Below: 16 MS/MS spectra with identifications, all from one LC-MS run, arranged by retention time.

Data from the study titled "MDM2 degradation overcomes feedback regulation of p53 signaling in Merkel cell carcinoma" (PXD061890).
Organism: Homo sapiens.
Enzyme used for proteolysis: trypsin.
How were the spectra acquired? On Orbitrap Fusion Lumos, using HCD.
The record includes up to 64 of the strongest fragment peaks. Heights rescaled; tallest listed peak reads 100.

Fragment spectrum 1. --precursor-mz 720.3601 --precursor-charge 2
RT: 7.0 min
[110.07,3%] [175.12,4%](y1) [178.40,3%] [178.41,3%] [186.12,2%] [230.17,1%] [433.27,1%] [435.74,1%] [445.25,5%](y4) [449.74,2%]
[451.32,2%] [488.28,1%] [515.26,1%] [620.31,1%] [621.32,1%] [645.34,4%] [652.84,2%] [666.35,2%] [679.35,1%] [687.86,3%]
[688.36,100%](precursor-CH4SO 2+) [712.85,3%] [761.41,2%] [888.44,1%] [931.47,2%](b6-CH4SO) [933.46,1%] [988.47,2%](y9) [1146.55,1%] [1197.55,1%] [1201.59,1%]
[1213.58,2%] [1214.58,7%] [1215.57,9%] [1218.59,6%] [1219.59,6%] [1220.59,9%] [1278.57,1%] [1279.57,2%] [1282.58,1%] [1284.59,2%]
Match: [+304.2071]-M[+15.9949]AEVEDQAAR
Certainty: 90%
Molecular formula: C52[13C]7H99N15[15N]2O22S; From protein: ATP-dependent RNA helicase DDX42 (DDX42, Q86XP3); Position in protein: 120-129; Neutral mass: 1438.706 Da; Order not fixed by the main ion series: A2-D6, Q7-A9

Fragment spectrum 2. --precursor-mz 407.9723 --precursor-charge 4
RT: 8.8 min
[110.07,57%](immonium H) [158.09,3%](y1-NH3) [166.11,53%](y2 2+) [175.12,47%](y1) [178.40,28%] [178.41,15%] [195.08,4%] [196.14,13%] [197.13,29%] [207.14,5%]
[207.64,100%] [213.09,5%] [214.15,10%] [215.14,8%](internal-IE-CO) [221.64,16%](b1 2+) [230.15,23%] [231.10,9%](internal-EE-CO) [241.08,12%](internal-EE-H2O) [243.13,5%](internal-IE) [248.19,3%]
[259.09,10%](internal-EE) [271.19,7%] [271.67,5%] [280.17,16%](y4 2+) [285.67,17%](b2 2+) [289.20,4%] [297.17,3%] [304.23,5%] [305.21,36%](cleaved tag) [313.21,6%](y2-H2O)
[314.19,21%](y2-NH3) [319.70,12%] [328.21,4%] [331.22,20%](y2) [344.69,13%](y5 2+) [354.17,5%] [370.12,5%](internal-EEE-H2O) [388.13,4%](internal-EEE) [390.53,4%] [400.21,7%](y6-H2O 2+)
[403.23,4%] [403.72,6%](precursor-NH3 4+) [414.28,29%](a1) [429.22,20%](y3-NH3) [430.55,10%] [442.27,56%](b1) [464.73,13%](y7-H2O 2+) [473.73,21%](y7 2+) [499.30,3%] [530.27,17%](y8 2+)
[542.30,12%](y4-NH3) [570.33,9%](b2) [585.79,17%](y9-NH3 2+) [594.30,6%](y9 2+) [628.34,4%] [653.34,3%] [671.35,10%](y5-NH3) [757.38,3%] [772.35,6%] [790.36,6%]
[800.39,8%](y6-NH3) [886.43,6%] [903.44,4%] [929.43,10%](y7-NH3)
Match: [+304.2071]-HQIEEELDRR
Certainty: 99%
Molecular formula: C62[13C]7H114N20[15N]2O23; From protein: Huntingtin (HTT, P42858); Position in protein: 3101-3110; Neutral mass: 1627.860 Da; Order not fixed by the main ion series: L7-D8

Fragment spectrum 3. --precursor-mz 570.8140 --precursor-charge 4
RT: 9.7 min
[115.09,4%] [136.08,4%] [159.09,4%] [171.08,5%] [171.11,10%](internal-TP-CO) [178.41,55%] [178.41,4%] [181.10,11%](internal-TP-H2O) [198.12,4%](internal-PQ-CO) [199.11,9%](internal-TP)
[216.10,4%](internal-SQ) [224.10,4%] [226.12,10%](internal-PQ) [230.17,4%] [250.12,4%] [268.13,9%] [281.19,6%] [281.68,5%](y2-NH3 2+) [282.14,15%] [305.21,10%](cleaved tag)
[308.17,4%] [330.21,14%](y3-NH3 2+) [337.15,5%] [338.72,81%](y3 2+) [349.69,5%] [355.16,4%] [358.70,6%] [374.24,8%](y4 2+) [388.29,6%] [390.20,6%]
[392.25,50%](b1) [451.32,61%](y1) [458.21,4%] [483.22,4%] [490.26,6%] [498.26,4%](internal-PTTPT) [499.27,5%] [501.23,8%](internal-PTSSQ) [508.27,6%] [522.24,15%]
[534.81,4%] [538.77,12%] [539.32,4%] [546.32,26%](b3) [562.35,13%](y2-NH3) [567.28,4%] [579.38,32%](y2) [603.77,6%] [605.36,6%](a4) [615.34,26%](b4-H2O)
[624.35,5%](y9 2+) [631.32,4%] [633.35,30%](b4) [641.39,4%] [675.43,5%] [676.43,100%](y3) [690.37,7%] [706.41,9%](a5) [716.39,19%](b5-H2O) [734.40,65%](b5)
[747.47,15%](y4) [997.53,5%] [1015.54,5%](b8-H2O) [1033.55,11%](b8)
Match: [+304.2071]-SPGSTPTTPTSSQAPQK[+304.2071]
Certainty: 99%
Molecular formula: C85[13C]14H164N22[15N]4O34; From protein: Nuclear pore complex protein Nup214 (NUP214, P35658); Position in protein: 430-446; Neutral mass: 2279.227 Da; Order not fixed by the main ion series: P2-G3, P6-T8, P9-Q13

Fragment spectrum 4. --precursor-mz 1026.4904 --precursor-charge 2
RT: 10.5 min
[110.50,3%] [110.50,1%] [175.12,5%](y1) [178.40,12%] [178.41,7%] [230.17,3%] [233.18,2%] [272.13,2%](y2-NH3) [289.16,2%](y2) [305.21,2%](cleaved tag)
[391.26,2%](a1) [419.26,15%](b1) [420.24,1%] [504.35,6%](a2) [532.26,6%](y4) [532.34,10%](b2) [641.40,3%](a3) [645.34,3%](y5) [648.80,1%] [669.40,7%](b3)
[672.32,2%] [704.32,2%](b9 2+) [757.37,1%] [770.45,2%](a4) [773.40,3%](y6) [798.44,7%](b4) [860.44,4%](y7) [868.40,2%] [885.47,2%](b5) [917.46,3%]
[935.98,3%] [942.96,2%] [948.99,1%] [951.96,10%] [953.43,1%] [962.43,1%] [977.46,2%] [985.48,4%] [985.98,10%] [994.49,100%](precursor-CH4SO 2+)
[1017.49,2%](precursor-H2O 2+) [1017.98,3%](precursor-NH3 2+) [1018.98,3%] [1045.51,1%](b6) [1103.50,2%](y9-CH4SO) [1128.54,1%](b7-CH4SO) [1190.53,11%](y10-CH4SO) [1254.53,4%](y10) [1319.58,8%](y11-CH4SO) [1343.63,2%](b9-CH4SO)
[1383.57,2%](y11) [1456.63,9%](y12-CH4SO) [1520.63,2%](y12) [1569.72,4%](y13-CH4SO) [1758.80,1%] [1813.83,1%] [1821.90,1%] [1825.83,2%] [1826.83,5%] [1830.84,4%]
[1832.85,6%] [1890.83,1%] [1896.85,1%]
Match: [+304.2071]-NIHESC[+57.0215]M[+15.9949]SQIGWNR
Certainty: 99%
Molecular formula: C79[13C]7H135N25[15N]2O27S2; From protein: Glucose-6-phosphate 1-dehydrogenase (G6PD, P11413); Position in protein: 153-166; Neutral mass: 2050.966 Da; Order not fixed by the main ion series: G11-W12

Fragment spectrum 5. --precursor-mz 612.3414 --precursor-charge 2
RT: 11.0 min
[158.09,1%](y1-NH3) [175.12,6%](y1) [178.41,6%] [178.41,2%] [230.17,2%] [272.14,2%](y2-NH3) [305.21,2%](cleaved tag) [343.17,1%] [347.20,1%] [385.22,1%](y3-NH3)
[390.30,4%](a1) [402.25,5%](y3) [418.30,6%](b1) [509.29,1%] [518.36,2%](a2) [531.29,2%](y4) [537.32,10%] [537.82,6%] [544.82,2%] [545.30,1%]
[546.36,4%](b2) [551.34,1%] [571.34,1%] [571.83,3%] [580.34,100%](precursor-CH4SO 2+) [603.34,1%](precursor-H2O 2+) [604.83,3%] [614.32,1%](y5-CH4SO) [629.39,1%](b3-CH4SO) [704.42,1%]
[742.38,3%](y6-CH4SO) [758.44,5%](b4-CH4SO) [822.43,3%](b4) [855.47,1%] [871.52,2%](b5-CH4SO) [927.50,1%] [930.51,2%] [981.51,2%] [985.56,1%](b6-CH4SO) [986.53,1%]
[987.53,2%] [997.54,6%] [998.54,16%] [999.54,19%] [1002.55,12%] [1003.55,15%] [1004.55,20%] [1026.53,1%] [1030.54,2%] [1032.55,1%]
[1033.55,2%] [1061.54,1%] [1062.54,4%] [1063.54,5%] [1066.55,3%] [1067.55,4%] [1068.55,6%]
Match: [+304.2071]-IQM[+15.9949]ELNR
Certainty: 90%
Molecular formula: C45[13C]7H91N13[15N]2O16S; From protein: Autophagy-related protein 2 homolog B (ATG2B, Q96BY7); Position in protein: 366-372; Neutral mass: 1222.668 Da; Order not fixed by the main ion series: L5-N6

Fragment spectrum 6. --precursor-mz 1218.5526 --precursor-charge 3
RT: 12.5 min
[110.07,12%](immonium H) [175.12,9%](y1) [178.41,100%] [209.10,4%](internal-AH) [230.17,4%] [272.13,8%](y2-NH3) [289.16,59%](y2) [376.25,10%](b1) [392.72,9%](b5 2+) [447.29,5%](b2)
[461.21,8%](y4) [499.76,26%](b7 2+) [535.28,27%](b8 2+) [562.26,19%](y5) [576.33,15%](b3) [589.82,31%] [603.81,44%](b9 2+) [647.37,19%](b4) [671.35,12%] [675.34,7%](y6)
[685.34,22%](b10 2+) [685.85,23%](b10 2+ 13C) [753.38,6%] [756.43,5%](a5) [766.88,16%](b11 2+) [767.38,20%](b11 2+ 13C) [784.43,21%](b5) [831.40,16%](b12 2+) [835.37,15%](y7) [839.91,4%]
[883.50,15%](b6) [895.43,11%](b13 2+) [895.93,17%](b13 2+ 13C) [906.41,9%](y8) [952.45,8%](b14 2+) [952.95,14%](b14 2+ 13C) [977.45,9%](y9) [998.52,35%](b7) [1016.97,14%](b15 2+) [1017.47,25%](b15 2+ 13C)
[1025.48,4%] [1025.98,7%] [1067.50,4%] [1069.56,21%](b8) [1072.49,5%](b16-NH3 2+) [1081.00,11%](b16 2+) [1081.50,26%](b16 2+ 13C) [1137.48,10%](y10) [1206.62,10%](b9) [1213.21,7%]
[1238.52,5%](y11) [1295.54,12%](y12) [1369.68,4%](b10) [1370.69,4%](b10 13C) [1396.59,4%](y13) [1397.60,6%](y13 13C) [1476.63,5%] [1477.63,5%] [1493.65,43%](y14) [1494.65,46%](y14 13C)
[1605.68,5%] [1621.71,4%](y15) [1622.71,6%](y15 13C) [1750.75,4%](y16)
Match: [+304.2071]-AAEAHVDAHYYEQNEQPTGTC[+57.0215]AAC[+57.0215]ITGDNR
Certainty: 99%
Molecular formula: C145[13C]7H230N44[15N]2O55S2; From protein: Adenosine kinase (ADK, P55263); Position in protein: 120-149; Neutral mass: 3652.636 Da; Order not fixed by the main ion series: G27-D28

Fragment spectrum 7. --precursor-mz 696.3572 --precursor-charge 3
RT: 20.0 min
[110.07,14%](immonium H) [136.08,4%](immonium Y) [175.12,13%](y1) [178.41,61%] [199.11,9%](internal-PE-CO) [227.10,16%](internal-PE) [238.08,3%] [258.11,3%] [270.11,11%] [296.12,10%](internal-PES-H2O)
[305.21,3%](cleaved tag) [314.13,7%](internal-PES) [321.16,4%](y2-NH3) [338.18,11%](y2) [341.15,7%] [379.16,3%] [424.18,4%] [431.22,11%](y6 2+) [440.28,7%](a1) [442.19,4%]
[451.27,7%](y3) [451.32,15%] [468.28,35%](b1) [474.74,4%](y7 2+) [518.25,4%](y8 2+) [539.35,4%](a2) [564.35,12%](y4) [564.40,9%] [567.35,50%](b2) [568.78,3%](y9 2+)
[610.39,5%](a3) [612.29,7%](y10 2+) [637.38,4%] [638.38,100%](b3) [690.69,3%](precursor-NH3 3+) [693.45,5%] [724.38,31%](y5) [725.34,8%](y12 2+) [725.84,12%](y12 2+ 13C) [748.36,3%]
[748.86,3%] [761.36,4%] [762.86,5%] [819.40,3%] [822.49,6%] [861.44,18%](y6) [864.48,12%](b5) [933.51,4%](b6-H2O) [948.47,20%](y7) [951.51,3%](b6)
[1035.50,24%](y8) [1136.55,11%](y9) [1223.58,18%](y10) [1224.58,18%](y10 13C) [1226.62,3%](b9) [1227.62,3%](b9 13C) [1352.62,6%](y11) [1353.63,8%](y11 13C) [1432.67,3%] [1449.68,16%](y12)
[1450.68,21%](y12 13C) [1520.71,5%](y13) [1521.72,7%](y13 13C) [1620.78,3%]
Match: [+304.2071]-YVAPESTSSHC[+57.0215]LLYR
Certainty: 99%
Molecular formula: C86[13C]7H144N22[15N]2O28S; From protein: Zinc finger BED domain-containing protein 5 (ZBED5, Q49AG3); Position in protein: 362-376; Neutral mass: 2086.050 Da; Order not fixed by the main ion series: none

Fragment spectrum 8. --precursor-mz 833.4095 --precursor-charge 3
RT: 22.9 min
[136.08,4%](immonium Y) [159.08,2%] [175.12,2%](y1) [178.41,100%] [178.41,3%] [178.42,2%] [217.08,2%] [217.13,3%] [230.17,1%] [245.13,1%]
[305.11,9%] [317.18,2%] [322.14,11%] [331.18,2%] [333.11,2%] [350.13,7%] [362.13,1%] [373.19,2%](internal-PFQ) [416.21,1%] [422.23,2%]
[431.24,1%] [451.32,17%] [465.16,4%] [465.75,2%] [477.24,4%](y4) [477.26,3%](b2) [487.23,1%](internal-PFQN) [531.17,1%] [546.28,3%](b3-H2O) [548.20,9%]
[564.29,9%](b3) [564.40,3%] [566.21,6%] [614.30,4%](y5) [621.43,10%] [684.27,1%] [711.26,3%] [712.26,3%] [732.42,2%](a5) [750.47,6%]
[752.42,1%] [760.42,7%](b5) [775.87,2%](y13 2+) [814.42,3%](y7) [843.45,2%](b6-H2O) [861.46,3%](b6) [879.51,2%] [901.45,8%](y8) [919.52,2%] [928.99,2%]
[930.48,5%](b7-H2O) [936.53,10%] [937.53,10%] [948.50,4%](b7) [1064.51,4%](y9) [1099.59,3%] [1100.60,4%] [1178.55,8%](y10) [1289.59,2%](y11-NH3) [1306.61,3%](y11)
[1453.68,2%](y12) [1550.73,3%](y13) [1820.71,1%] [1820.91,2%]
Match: [+304.2071]-GDSPVTSPFQNYSSIHSQSR
Certainty: 99%
Molecular formula: C101[13C]7H165N29[15N]2O37; From protein: Anaphase-promoting complex subunit 1 (ANAPC1, Q9H1A4); Position in protein: 311-330; Neutral mass: 2497.207 Da; Order not fixed by the main ion series: G1-D2, P4-V5, S14-I15, S17-S19

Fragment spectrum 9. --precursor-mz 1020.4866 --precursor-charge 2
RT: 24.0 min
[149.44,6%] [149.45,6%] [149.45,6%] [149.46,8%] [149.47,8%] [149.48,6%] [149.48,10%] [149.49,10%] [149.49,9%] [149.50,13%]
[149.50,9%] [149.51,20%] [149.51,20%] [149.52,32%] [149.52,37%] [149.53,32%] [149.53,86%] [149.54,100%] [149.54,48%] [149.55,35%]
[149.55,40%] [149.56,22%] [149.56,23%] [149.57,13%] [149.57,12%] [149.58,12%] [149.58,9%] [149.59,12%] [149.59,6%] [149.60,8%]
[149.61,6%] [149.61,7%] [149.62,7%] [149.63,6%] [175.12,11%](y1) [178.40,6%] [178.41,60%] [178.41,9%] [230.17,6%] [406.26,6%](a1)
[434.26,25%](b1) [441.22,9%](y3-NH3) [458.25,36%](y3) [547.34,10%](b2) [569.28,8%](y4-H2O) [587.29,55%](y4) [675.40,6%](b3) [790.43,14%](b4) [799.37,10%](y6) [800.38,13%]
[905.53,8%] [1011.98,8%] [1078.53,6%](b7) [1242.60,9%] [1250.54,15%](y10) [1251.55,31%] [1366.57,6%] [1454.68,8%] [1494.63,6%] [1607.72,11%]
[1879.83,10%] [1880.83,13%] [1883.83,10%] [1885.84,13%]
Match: [+304.2071]-ELQDNSSYPDEPWR
Certainty: 99%
Molecular formula: C83[13C]7H131N21[15N]2O31; From protein: RalBP1-associated Eps domain-containing protein 2 (REPS2, Q8NFH8); Position in protein: 264-277; Neutral mass: 2038.959 Da; Order not fixed by the main ion series: N5-S7, P9-D10, P12-W13

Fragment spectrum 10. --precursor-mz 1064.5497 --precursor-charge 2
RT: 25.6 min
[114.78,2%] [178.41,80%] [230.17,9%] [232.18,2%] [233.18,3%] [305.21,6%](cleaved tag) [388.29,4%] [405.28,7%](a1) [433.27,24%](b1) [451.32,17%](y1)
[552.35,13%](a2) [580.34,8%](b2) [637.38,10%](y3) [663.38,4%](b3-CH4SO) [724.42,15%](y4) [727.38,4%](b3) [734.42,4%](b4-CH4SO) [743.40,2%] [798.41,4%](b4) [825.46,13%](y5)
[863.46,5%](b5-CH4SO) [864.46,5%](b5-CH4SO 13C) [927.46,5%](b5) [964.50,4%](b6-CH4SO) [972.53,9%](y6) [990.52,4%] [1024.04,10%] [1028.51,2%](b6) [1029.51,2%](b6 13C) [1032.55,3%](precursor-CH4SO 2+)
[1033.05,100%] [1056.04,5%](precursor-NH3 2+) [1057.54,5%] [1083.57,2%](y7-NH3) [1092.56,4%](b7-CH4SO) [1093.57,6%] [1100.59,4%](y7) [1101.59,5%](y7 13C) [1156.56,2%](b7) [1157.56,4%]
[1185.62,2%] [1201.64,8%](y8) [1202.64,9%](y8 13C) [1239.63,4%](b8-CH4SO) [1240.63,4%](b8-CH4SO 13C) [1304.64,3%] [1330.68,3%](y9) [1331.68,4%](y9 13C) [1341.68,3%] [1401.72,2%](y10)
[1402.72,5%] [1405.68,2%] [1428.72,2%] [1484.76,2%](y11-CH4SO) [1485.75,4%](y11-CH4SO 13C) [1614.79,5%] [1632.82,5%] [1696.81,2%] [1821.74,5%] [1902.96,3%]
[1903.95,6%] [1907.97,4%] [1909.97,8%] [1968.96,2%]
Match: [+304.2071]-QFM[+15.9949]AETQFTSGEK[+304.2071]
Certainty: 99%
Molecular formula: C81[13C]14H148N18[15N]4O30S; From protein: Caprin-1 (CAPRIN1, Q14444); Position in protein: 298-310; Neutral mass: 2127.085 Da; Order not fixed by the main ion series: G11-E12

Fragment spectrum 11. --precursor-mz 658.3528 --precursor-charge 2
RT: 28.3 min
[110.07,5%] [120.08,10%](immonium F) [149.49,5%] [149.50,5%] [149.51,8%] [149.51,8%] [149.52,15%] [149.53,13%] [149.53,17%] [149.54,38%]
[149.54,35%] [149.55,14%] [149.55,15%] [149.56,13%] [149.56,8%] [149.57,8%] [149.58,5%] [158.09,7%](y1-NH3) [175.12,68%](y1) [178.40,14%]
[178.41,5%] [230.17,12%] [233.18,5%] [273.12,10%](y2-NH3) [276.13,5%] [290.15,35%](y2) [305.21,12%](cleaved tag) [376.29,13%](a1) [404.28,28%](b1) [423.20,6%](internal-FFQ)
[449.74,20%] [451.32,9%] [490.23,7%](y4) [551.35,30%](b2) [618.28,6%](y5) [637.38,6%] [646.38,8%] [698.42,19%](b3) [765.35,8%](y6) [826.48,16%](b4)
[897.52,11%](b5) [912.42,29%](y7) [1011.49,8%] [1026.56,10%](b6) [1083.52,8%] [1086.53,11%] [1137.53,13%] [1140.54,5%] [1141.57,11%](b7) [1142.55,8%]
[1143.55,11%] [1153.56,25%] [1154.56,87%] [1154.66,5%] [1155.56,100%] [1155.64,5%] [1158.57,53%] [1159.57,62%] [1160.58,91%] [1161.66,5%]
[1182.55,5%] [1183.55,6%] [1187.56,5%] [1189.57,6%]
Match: [+304.2071]-VFFQAEDR
Certainty: 99%
Molecular formula: C54[13C]7H91N13[15N]2O17; From protein: Activator of basal transcription 1 (ABT1, Q9ULW3); Position in protein: 75-82; Neutral mass: 1314.691 Da; Order not fixed by the main ion series: none

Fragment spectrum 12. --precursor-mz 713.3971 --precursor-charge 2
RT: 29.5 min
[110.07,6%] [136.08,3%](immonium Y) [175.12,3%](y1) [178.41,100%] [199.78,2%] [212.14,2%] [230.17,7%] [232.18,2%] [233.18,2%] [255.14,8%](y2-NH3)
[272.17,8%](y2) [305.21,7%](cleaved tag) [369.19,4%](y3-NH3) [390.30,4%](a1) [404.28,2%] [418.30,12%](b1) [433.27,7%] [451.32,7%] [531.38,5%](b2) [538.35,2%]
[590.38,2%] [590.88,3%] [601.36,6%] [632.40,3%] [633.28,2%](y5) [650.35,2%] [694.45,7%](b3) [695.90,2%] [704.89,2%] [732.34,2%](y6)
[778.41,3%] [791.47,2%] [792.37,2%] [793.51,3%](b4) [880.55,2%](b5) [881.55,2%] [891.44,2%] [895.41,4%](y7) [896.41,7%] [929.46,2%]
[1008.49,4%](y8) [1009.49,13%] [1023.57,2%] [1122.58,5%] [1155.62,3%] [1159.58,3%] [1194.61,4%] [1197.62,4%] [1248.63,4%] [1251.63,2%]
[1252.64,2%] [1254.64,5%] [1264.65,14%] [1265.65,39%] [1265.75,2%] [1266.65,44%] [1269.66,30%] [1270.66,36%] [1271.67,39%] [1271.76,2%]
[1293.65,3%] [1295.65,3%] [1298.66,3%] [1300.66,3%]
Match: [+304.2071]-LLYVSC[+57.0215]NPR
Certainty: 90%
Molecular formula: C57[13C]7H105N15[15N]2O17S; From protein: tRNA (uracil-5-)-methyltransferase homolog A (TRMT2A, Q8IZ69); Position in protein: 533-541; Neutral mass: 1424.780 Da; Order not fixed by the main ion series: C6-N7

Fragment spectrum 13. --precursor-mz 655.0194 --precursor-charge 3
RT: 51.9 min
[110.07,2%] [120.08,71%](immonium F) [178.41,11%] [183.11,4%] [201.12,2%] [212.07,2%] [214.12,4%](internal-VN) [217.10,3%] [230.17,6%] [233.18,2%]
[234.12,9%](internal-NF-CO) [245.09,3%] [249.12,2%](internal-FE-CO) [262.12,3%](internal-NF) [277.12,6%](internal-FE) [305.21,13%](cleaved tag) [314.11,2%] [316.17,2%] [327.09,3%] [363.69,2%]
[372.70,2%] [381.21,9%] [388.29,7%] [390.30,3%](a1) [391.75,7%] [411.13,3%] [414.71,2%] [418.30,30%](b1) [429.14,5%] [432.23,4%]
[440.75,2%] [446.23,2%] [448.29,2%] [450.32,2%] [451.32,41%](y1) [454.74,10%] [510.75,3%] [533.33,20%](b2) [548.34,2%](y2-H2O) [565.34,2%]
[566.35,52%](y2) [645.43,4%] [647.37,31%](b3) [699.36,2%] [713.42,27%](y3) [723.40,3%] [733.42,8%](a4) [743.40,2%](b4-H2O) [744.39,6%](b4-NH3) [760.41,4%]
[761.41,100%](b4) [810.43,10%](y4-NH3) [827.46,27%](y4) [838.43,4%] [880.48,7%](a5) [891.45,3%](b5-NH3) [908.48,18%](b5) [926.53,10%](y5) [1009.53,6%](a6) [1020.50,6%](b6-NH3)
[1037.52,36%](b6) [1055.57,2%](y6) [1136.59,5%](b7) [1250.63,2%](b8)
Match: [+304.2071]-LDNNFEVNFDK[+304.2071]
Certainty: 99%
Molecular formula: C76[13C]14H137N17[15N]4O27; From protein: Intermembrane lipid transfer protein VPS13C (VPS13C, Q709C8); Position in protein: 3156-3166; Neutral mass: 1962.036 Da; Order not fixed by the main ion series: none

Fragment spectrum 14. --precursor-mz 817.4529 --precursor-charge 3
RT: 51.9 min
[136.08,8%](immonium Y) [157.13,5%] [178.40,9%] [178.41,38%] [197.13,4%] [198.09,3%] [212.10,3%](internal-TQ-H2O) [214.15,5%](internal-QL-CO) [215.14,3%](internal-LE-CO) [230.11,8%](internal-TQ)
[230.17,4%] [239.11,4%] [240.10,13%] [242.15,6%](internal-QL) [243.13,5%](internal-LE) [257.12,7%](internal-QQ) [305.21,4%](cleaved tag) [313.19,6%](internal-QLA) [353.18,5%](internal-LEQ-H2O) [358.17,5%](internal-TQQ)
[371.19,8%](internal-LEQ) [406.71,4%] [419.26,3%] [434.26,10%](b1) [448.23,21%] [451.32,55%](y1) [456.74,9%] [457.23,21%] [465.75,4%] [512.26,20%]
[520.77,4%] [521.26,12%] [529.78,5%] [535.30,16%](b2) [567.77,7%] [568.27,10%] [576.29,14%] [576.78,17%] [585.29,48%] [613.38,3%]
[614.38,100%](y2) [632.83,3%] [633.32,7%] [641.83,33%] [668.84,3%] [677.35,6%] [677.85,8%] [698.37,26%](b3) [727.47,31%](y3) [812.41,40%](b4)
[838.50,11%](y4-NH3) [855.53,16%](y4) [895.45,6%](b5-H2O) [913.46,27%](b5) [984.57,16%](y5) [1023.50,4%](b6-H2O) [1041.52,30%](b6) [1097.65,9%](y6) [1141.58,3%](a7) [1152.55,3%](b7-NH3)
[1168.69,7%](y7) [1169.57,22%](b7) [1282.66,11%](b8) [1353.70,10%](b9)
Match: [+304.2071]-ETYNTQQLALEQLYK[+304.2071]
Certainty: 99%
Molecular formula: C98[13C]14H178N22[15N]4O34; From protein: Intersectin-2 (ITSN2, Q9NZM3); Position in protein: 652-666; Neutral mass: 2449.337 Da; Order not fixed by the main ion series: none

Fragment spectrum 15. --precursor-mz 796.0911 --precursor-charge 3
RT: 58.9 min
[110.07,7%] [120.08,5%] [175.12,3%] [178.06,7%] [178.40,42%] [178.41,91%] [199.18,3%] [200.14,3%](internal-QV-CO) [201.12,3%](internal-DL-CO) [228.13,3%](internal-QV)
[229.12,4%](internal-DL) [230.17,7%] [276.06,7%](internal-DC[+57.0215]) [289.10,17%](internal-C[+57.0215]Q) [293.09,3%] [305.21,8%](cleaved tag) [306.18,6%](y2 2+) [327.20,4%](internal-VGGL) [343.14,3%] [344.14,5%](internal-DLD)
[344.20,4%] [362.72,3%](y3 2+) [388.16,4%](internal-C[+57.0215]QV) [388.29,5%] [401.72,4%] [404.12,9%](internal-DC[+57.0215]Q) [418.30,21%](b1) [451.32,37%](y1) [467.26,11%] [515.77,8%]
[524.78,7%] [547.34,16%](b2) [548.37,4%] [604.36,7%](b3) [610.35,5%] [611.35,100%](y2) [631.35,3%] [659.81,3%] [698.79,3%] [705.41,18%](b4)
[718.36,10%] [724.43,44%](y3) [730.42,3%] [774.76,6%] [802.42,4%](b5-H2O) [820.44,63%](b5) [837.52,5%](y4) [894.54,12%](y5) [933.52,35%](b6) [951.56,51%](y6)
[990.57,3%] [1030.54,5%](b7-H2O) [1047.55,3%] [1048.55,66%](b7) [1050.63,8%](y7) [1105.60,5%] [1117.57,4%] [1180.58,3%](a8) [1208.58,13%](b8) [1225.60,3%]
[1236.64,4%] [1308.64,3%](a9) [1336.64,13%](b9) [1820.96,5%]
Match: [+304.2071]-LEGTDLDC[+57.0215]QVGGLIC[+57.0215]K[+304.2071]
Certainty: 99%
Molecular formula: C89[13C]14H174N22[15N]4O33S2; From protein: Pre-mRNA-splicing factor ATP-dependent RNA helicase PRP16 (DHX38, Q92620); Position in protein: 13-28; Neutral mass: 2385.251 Da; Order not fixed by the main ion series: none

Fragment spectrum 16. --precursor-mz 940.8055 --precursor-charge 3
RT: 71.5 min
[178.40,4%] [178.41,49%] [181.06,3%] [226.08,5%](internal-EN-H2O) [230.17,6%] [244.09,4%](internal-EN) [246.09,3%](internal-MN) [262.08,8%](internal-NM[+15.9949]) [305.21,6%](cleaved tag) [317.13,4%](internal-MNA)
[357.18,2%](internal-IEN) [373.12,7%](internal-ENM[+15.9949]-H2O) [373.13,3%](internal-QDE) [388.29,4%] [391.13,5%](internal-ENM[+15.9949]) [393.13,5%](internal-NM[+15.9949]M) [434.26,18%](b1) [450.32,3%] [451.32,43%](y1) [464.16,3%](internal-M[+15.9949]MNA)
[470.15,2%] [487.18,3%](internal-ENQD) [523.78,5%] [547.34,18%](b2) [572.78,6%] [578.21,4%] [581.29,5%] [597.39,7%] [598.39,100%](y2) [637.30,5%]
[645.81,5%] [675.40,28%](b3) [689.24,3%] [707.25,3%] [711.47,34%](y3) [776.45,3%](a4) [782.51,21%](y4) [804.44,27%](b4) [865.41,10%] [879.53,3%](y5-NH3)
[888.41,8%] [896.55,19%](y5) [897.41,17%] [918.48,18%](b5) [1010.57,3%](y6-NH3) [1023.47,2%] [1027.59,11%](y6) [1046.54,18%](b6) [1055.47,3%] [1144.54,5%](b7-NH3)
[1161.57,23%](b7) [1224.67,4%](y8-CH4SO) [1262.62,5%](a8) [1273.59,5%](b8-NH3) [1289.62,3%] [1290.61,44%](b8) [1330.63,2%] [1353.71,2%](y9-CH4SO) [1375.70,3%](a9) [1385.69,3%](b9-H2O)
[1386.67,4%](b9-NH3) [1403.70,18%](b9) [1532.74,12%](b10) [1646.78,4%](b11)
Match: [+304.2071]-ELQENQDEIENM[+15.9949]MNAIFK[+304.2071]
Certainty: 99%
Molecular formula: C108[13C]14H196N26[15N]4O41S2; From protein: Cohesin subunit SA-2 (STAG2, Q8N3U4); Position in protein: 273-290; Neutral mass: 2819.395 Da; Order not fixed by the main ion series: none